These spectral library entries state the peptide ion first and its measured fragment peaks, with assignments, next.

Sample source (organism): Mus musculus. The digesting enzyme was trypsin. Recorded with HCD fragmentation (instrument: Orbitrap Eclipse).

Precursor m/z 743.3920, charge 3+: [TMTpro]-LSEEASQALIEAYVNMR
136.076;13% (imm(Y)), 158.092;6% (y1-NH3), 159.076;6% (internal AS), 159.092;15%, 175.119;17% (y1), 181.602;25%, 199.180;6%, 201.087;9% (internal EA)
216.098;18% (internal SQ), 230.170;5%, 235.108;5% (internal AY), 243.134;9% (internal IE), 252.098;6%, 259.093;6% (internal EE), 269.124;5% (internal ASQ-H2O), 270.109;6%
287.135;8% (internal ASQ), 289.133;9% (y2-NH3), 305.215;8% (tag ion), 306.160;9% (y2), 308.685;7%, 314.171;6% (internal IEA), 364.151;5% (internal EAY), 377.182;5% (internal YVN)
382.212;21%, 390.304;11% (a1), 403.176;11% (y3-NH3), 417.730;24%, 418.299;45% (b1), 420.203;13% (y3), 434.258;5%, 452.242;12%
460.754;7%, 461.247;13%, 487.320;9% (b2-H2O), 505.331;21% (b2), 516.270;5%, 519.271;17% (y4), 533.326;29%, 546.357;7%
560.795;21%, 616.363;6% (b3-H2O), 634.374;65% (b3), 646.410;31%, 682.334;25% (y5), 735.421;11% (a4), 753.372;44% (y6), 763.416;100% (b4)
804.492;5%, 832.487;10%, 834.453;51% (b5), 864.404;7% (y7-H2O), 877.421;6%, 882.414;57% (y7), 903.475;23% (b6-H2O), 921.485;17% (b6)
946.534;12%, 995.498;48% (y8), 1031.535;6% (b7-H2O), 1049.544;9% (b7), 1108.582;22% (y9), 1120.581;13% (b8), 1179.620;13% (y10), 1180.622;15% (y10 13C)
Estimated probability: 99%

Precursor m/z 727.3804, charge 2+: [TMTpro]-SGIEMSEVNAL
120.081;8%, 136.076;5%, 158.092;16%, 181.598;17%, 181.605;12%, 186.087;13%, 199.071;8%, 201.069;8%
203.139;7% (y2), 214.119;10%, 217.082;15%, 230.171;10%, 233.181;5%, 285.156;4% (internal VNA), 300.156;3% (y3-NH3), 305.215;10% (tag ion)
310.209;5%, 312.102;7%, 330.112;8%, 345.188;4%, 358.736;4%, 362.236;4%, 392.247;13% (b1), 446.234;3%
446.734;5%, 447.325;4%, 449.268;20% (b2), 451.320;15%, 475.321;7%, 534.357;12% (a3), 562.353;42% (b3), 619.409;8%
662.337;7%, 663.402;7% (a4), 675.400;6%, 690.392;3%, 691.395;100% (b4), 695.898;18%, 716.464;10%, 746.438;12%
822.436;26% (b5), 845.505;5%, 889.470;4%, 891.458;18% (b6-H2O), 892.460;22%, 909.468;13% (b6), 910.471;17%, 1010.516;5% (a7)
1011.519;9%, 1020.502;7% (b7-H2O), 1021.503;13%, 1038.511;28% (b7), 1039.513;50%, 1110.589;5%, 1138.584;4%, 1229.646;4%
1230.653;9%, 1233.662;5%, 1235.672;5%, 1293.747;4%, 1294.738;7%, 1296.745;4%, 1297.753;5%, 1299.751;9%
Estimated probability: 99%

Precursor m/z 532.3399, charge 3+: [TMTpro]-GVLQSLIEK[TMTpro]
120.081;3%, 173.129;4% (internal SL-CO), 181.061;4%, 198.088;17% (internal QS-H2O), 199.181;4%, 201.124;2% (internal SL), 215.139;3% (internal IE-CO), 216.098;2% (internal QS)
230.171;6%, 233.181;3%, 242.150;4% (internal LQ), 243.134;3% (internal IE), 281.680;2% (y2-H2O^2), 287.698;9%, 294.145;2%, 296.212;3%
305.215;8% (tag ion), 311.172;8%, 351.728;8%, 362.236;8% (b1), 386.238;31%, 388.289;3%, 390.304;3%, 395.244;8%
409.232;2%, 409.733;5%, 418.299;15%, 418.739;4%, 419.258;4%, 420.270;2%, 428.783;4%, 433.310;7% (a2)
450.318;2%, 451.321;50% (y1), 460.303;3%, 461.305;80% (b2), 504.347;10%, 546.394;4% (a3), 562.353;16% (y2-H2O), 573.387;2%
574.389;79% (b3), 579.361;4%, 580.363;100% (y2), 591.416;4%, 619.375;2%, 620.378;4%, 674.453;3% (a4), 693.448;54% (y3)
696.390;2%, 702.448;29% (b4), 734.420;4%, 735.423;5%, 761.485;5% (a5), 771.469;68% (b5-H2O), 784.417;3%, 789.480;52% (b5)
806.532;5% (y4), 818.461;2%, 836.470;2%, 874.569;5% (a6), 884.553;10% (b6-H2O), 893.564;7% (y5), 902.564;16% (b6), 964.525;4%
Estimated probability: 99%

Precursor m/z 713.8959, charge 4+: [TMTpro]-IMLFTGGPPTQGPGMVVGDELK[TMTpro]
120.081;31% (imm(F)), 155.082;11% (internal GP), 173.056;6% (internal GD), 181.601;16%, 212.103;6% (internal GGP), 217.082;4% (internal DE-CO), 230.170;8%, 231.113;3%
245.077;6% (internal DE), 267.145;6%, 272.124;7% (internal VGD), 278.150;10% (internal PPT-H2O), 286.122;7% (internal PGM), 296.161;6% (internal PPT), 302.099;6% (internal GDE), 305.215;13% (tag ion)
323.135;5%, 385.191;4% (internal PGMV), 388.288;4%, 390.304;12% (a1), 406.209;5%, 414.218;5%, 418.299;34% (b1), 424.219;11% (internal PPTQ)
442.212;4%, 446.769;7%, 450.318;5%, 451.320;100% (y1), 454.176;6%, 455.773;4%, 461.282;4%, 475.279;8%
481.241;8% (internal PPTQG), 503.790;6%, 538.263;4% (internal PTQGPG), 549.340;60% (b2), 564.405;44% (y2), 634.429;6% (a3), 635.315;9%, 661.423;3%
662.424;83% (b3), 675.437;7% (y3-H2O), 690.358;6%, 693.448;14% (y3), 743.907;4%, 752.912;9%, 766.357;14%, 781.497;7% (a4)
808.477;9% (y4), 809.492;36% (b4), 837.430;5%, 847.485;4% (y5-H2O), 865.425;15%, 865.496;32% (y5), 892.528;4% (b5-H2O), 910.540;15% (b5)
915.495;3%, 949.553;6% (b6-H2O), 964.492;4%, 964.565;12% (y6), 967.562;15% (b6), 1006.572;9% (b7-H2O), 1024.584;65% (b7), 1063.632;4% (y7)
Estimated probability: 99%

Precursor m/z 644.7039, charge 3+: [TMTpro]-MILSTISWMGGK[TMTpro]
110.071;11%, 120.081;4%, 159.092;84% (imm(W)), 181.599;16%, 181.605;10%, 183.113;4% (internal LS-H2O), 187.087;5%, 187.144;4%
201.123;4% (internal LS), 209.104;4%, 230.170;10%, 233.180;4%, 246.124;10% (internal SW-CO), 274.119;7% (internal SW), 284.161;6%, 301.677;3%
305.215;12% (tag ion), 327.717;3%, 331.716;5%, 366.226;8%, 385.230;10%, 388.288;4%, 404.283;10%, 407.745;5%
416.750;7%, 418.299;4%, 428.255;5%, 436.255;41% (b1), 442.252;17%, 451.320;31% (y1), 498.798;6%, 501.788;7%
508.342;20% (y2), 515.786;6%, 517.367;14%, 521.344;7% (a2), 543.794;3%, 544.297;40%, 548.337;3% (y3-NH3), 549.339;75% (b2)
562.352;6%, 564.361;4%, 565.363;100% (y3), 579.379;4%, 586.841;8%, 600.839;10%, 654.426;4%, 659.442;4%
662.423;49% (b3), 696.404;32% (y4), 731.445;23% (b4-H2O), 743.405;5%, 749.455;30% (b4), 806.477;4%, 814.481;5%, 822.509;4% (a5)
832.492;46% (b5-H2O), 850.503;28% (b5), 882.484;6% (y5), 945.577;6% (b6-H2O), 963.585;7% (b6), 969.515;5% (y6), 1032.607;45% (b7-H2O), 1050.619;16% (b7)
Estimated probability: 99%

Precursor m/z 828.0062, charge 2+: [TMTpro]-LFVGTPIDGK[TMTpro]
175.119;6%, 181.599;13%, 181.605;7%, 230.170;21%, 232.177;6%, 233.180;7%, 289.162;5%, 305.214;28% (tag ion)
326.171;5% (internal PID), 388.288;6%, 390.304;25% (a1), 392.247;5%, 417.295;3%, 418.204;8%, 418.298;82% (b1), 434.257;3%
451.320;14% (y1), 508.341;75% (y2), 529.298;4%, 537.372;13% (a2), 565.367;66% (b2), 604.343;4%, 604.398;3%, 623.369;30% (y3)
636.441;11% (a3), 664.436;40% (b3), 672.371;3%, 673.367;4%, 678.387;6%, 721.457;28% (b4), 732.458;7%, 736.453;5% (y4)
778.478;7%, 794.510;14% (a5), 804.494;11% (b5-H2O), 815.495;4% (y5-H2O), 819.000;8% (precursor-H2O^2), 822.505;49% (b5), 833.506;100% (y5), 845.542;4%
934.553;12% (y6), 973.563;6% (y7-H2O), 991.574;38% (y7), 1032.642;6% (b7), 1090.643;12% (y8), 1147.669;27% (b8), 1150.596;3%, 1219.702;3% (y9-H2O)
1237.712;24% (y9), 1350.795;6%, 1425.838;6%, 1475.855;3%, 1476.859;4%, 1480.873;3%, 1481.872;4%, 1493.767;8%
1493.870;11%, 1494.869;17%, 1496.785;6%, 1497.781;8%, 1497.883;8%, 1498.881;14%, 1499.783;8%, 1499.888;17%
Estimated probability: 99%